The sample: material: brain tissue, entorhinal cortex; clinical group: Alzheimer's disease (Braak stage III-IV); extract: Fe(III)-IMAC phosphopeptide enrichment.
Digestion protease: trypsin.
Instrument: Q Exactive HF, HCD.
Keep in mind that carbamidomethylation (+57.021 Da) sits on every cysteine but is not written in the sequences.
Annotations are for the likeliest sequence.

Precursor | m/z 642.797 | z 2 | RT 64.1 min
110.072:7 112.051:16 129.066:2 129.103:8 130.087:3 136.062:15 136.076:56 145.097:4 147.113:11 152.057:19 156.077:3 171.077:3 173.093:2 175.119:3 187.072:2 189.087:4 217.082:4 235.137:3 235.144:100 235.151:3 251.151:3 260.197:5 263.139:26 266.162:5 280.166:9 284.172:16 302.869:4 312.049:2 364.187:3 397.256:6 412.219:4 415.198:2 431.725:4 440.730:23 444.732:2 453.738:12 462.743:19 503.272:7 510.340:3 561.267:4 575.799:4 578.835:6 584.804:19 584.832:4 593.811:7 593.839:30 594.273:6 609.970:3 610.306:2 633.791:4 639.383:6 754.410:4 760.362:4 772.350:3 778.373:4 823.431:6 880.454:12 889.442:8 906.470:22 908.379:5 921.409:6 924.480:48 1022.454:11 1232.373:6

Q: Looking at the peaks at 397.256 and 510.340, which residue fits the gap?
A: The gap is 113.084, which matches leucine or isoleucine (L/I), residue mass 113.084.

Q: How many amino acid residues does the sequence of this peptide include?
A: The peptide is 10 residues long.

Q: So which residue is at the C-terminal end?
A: It is lysine (K).

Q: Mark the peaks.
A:
* 110.072 = H immonium
* 129.103 = y1-18
* 130.087 = y1-17
* 136.076 = Y immonium
* 147.113 = y1
* 235.144 = a2
* 251.151 = internal-LH
* 263.139 = b2
* 266.162 = y2-18
* 284.172 = y2
* 364.187 = b3
* 397.256 = y3
* 412.219 = y7-98^2+
* 462.743 = y8-98^2+
* 510.340 = y4
* 561.267 = y9^2+
* 593.811 = prec-98^2+
* 633.791 = prec-18^2+
* 639.383 = y5
* 754.410 = y6
* 823.431 = y7-98
* 921.409 = y7
* 924.480 = y8-98
* 1022.454 = y8

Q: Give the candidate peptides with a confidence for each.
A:
  YVTS(+79.97)DELLHK - 0.99

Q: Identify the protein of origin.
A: Prickle-like protein 2 (PRICKLE2, Q7Z3G6), residues 803 to 812.

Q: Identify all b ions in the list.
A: b2 and b3.

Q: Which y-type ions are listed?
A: y1, y2, y3, y4, y5, y6, y7, y8 and y9.